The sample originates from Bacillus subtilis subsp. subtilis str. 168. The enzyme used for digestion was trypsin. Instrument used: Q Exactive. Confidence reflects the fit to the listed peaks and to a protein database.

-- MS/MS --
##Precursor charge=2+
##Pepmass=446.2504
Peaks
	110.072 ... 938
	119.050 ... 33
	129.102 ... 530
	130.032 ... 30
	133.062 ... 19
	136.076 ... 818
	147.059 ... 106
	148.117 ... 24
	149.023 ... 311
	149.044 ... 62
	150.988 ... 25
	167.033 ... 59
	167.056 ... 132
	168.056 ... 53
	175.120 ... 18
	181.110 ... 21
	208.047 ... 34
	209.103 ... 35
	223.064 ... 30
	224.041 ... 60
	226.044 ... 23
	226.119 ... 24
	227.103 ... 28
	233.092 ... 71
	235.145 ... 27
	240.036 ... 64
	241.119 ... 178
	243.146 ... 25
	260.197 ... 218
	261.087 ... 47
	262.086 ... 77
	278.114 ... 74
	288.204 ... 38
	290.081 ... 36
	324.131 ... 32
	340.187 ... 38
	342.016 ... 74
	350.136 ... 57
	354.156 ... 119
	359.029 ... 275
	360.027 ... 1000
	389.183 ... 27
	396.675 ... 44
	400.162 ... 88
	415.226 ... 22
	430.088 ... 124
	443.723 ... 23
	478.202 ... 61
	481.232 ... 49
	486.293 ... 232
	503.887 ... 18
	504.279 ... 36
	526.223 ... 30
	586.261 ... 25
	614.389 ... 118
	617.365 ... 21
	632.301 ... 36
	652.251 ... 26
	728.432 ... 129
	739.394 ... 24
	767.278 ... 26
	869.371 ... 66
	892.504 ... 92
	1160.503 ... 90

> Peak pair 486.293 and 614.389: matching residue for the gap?
Observed 128.096, residue mass 128.095, matched to lysine (K).

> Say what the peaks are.
y2	260.197
y4	486.293
y5	614.389
y6	728.432
b2	278.114
b5	632.301
y1-H2O	129.102
b2-NH3	261.087
b3-NH3	389.183
internal PEL	340.187
immonium Y	136.076

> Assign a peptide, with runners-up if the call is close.
YNKPELK (prob. 0.90)

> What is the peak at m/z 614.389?
m/z 614.389 represents y5, namely the last 5 residues (KPELK), charge 1+.

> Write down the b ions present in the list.
b2 and b5.

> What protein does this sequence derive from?
Sucrose-6-phosphate hydrolase (sacA, P07819), residues 262 to 268.

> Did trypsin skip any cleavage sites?
No.